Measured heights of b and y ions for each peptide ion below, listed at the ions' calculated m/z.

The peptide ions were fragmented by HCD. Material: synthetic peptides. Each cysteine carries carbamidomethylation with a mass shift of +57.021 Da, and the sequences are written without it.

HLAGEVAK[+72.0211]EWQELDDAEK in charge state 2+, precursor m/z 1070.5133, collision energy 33
- 147.113 [29] = y1
- 251.150 [100] = b2
- 276.155 [12] = y2
- 322.187 [14] = b3
- 347.193 [28] = y3
- 462.219 [24] = y4
- 508.251 [32] = b5
- 607.320 [31] = b6
- 678.357 [19] = b7
- 690.330 [24] = y6
- 819.373 [14] = y7
- 878.473 [26] = b8
- 1007.516 [42] = b9
- 1133.511 [22] = y9
- 1262.554 [32] = y10
- 1462.670 [15] = y11
- 1533.707 [18] = y12
- 1889.876 [19] = y16

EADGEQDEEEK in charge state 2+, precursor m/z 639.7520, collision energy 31
- 147.113 [44] = y1
- 201.087 [14] = b2
- 276.155 [23] = y2
- 316.114 [15] = b3
- 373.135 [19] = b4
- 405.198 [19] = y3
- 502.178 [10] = b5
- 534.241 [26] = y4
- 539.712 [14] = y9 2+
- 630.237 [2] = b6
- 649.268 [95] = y5
- 777.326 [100] = y6
- 906.369 [23] = y7
- 963.390 [54] = y8
- 1078.417 [26] = y9
- 1149.454 [8] = y10

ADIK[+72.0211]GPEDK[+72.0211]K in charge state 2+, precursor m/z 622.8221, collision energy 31
- 147.113 [79] = y1
- 187.071 [16] = b2
- 300.155 [24] = b3
- 347.229 [52] = y2
- 392.198 [6] = b7 2+
- 462.256 [17] = y3
- 473.248 [20] = y7 2+
- 500.271 [15] = b4
- 529.790 [3] = y8 2+
- 549.769 [4] = b9 2+
- 591.298 [10] = y4
- 688.351 [37] = y5
- 745.373 [100] = y6
- 945.489 [59] = y7
- 1058.573 [8] = y8

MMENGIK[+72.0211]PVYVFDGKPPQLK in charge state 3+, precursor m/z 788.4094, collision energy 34
- 147.113 [27] = y1
- 260.197 [19] = y2
- 263.088 [21] = b2
- 392.131 [9] = b3
- 485.308 [10] = y4
- 515.290 [5] = y9 2+
- 563.195 [4] = b5
- 582.361 [100] = y5
- 646.356 [8] = y11 2+
- 676.279 [6] = b6
- 710.456 [3] = y6
- 744.417 [33] = y13 2+
- 767.477 [20] = y7
- 844.475 [18] = y14 2+
- 882.504 [17] = y8
- 1029.573 [41] = y9
- 1128.641 [21] = y10
- 1235.580 [4] = b10
- 1291.704 [26] = y11
- 1390.773 [4] = y12
- 1487.826 [44] = y13
- 1687.942 [4] = y14

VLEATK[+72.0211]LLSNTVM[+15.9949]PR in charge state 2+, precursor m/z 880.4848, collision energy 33
- 175.119 [49] = y1
- 213.160 [51] = b2
- 272.172 [100] = y2
- 342.202 [29] = b3
- 413.239 [13] = b4
- 419.207 [30] = y3
- 514.287 [8] = b5
- 518.276 [11] = y4
- 619.323 [16] = y5
- 714.403 [17] = b6
- 733.366 [27] = y6
- 820.398 [98] = y7
- 827.487 [8] = b7
- 933.482 [99] = y8
- 1046.566 [67] = y9
- 1246.682 [27] = y10
- 1347.730 [16] = y11
- 1418.767 [9] = y12

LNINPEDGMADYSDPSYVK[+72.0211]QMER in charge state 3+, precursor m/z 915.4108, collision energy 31
- 175.119 [91] = y1
- 228.134 [97] = b2
- 304.162 [22] = y2
- 341.218 [19] = b3
- 382.192 [12] = y5 2+
- 431.726 [3] = y6 2+
- 435.202 [36] = y3
- 455.261 [58] = b4
- 513.258 [11] = y7 2+
- 556.774 [1] = y8 2+
- 563.261 [58] = y4
- 605.300 [60] = y9 2+
- 662.814 [6] = y10 2+
- 681.357 [14] = b6
- 763.377 [94] = y5
- 796.384 [7] = b7
- 845.375 [6] = y13 2+
- 853.405 [24] = b8
- 862.445 [52] = y6
- 946.414 [1] = y15 2+
- 984.445 [17] = b9
- 1025.508 [40] = y7
- 1032.438 [2] = y17 2+
- 1055.483 [12] = b10
- 1091.486 [2] = b19 2+
- 1112.541 [54] = y8
- 1170.510 [15] = b11
- 1209.593 [100] = y9
- 1221.035 [4] = b21 2+
- 1324.620 [8] = y10
- 1333.573 [10] = b12
- 1411.652 [11] = y11
- 1420.605 [1] = b13
- 1535.632 [5] = b14
- 1574.716 [2] = y12
- 1689.742 [2] = y13

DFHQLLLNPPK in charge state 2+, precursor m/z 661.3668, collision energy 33
- 147.113 [9] = y1
- 244.166 [32] = y2
- 341.218 [100] = y3
- 400.162 [26] = b3
- 455.261 [12] = y4
- 528.220 [25] = b4
- 530.319 [25] = y9 2+
- 568.345 [6] = y5
- 603.853 [3] = y10 2+
- 641.304 [29] = b5
- 681.429 [9] = y6
- 754.388 [26] = b6
- 794.513 [16] = y7
- 867.472 [12] = b7
- 922.572 [17] = y8
- 981.515 [13] = b8
- 1059.631 [2] = y9

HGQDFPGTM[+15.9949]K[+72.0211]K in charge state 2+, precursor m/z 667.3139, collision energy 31
- 147.113 [36] = y1
- 195.088 [72] = b2
- 323.146 [2] = b3
- 347.229 [43] = y2
- 438.173 [100] = b4
- 494.264 [9] = y3
- 585.242 [95] = b5
- 595.312 [16] = y4
- 652.333 [16] = y5
- 739.316 [7] = b7
- 749.386 [30] = y6
- 840.363 [21] = b8
- 896.455 [40] = y7
- 987.399 [5] = b9
- 1011.482 [2] = y8
- 1139.540 [9] = y9
- 1196.562 [17] = y10